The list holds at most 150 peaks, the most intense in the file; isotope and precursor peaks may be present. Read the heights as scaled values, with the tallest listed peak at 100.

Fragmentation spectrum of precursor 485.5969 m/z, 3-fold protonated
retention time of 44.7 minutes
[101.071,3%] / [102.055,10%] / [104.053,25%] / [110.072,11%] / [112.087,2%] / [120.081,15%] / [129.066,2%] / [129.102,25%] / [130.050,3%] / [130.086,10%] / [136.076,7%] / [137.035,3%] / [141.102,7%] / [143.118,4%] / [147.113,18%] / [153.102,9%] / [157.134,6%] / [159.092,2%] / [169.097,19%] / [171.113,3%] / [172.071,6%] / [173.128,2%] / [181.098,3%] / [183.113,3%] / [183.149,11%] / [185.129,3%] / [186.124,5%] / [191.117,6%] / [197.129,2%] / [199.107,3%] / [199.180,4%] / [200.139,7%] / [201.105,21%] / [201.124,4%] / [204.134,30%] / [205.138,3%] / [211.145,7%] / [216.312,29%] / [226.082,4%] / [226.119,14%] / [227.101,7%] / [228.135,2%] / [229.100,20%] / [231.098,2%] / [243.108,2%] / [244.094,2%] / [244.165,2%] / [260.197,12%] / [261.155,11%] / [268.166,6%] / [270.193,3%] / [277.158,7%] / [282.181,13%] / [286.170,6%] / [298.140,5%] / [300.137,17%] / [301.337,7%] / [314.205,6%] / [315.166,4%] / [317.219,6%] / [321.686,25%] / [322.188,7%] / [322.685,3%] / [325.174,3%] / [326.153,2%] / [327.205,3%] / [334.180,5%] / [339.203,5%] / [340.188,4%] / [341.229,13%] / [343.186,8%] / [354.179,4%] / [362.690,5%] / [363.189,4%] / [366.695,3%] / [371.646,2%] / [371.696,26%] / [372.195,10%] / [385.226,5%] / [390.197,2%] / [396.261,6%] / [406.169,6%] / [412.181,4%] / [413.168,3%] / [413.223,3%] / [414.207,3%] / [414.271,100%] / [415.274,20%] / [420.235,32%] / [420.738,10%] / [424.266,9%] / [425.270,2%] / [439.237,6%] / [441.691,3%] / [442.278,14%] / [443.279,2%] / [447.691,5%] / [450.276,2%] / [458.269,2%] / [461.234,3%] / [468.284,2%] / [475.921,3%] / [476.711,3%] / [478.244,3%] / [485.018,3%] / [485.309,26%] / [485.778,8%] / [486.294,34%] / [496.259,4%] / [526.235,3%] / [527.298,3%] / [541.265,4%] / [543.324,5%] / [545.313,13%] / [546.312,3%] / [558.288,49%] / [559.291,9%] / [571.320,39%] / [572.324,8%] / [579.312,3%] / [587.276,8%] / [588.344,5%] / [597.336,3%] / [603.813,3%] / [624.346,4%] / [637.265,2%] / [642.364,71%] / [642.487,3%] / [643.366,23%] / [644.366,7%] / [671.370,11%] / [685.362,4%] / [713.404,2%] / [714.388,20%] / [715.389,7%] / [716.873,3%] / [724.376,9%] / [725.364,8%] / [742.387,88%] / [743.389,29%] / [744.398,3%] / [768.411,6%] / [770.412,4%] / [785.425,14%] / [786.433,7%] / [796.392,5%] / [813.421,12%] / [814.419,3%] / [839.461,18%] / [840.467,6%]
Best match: RIATENGAPMPLGK 99%
Mods: none
Elemental formula: C62H107N19O19S
Monoisotopic mass: 1453.7711 Da
Share of listed intensity explained: 64%
Bonds covered: 12 of 13
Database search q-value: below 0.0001
From protein: Synaptic vesicle 2-related protein (Svop, Q8BFT9)
Residues: 280-293
Organism: Mus musculus
Interpreted peaks: 147.113: y1, 204.134: y2, 317.219: y3, 414.271: y4, 545.313: y5, 642.364: y6, 321.686: y6++, 713.404: y7, 270.193: b2, 341.229: b3, 442.278: b4, 571.320: b5, 685.362: b6, 343.186: b6++, 742.387: b7, 371.696: b7++, 813.421: b8, 129.102: y1-H2O, 130.086: y1-NH3, 186.124: y2-H2O, 396.261: y4-H2O, 424.266: b4-H2O, 277.158: b5-H2O++, 334.180: b6-H2O++, 724.376: b7-H2O, 725.364: b7-NH3, 362.690: b7-H2O++, 796.392: b8-NH3, 543.324: a5, 714.388: a7, 785.425: a8, 101.071: int GA-CO, 129.066: int GA, 141.102: int AP-CO, 143.118: int LG-CO, 157.134: int IA-CO, 169.097: int AP, 171.113: int LG, 172.071: int NG, 183.149: int PL-CO, 185.129: int IA, 201.105: int PM-CO, 211.145: int PL, 226.082: int EN-H2O, 226.119: int GAP, 229.100: int PM, 231.098: int TE, 243.108: int NGA, 244.094: int EN, 268.166: int PLG, 300.137: int APM, 326.153: int PMP, 439.237: int PMPL, 496.259: int PMPLG, 102.055: Imm-E, 104.053: Imm-M, 112.087: Imm-R-NH3, 205.138: y2 isotope, 322.188: y6++ isotope, 363.189: b7-H2O++ isotope, 372.195: b7++ isotope, 415.274: y4 isotope, 425.270: b4-H2O isotope, 443.279: b4 isotope, 546.312: y5 isotope, 572.324: b5 isotope, 643.366: y6 isotope, 644.366: y6 2nd isotope, 715.389: a7 isotope, 743.389: b7 isotope, 744.398: b7 2nd isotope, 786.433: a8 isotope, 814.419: b8 isotope

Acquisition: The analysed material came from Mus musculus. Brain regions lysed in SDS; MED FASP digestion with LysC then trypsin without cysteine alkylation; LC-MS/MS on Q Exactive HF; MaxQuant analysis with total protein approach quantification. Sample conditions: strain: C57BL/10J; extract: SDS lysate, MED FASP LysC and trypsin digest. Proteins were cut into peptides with trypsin. The fragmentation method was HCD, and the measurements were made on Q Exactive HF.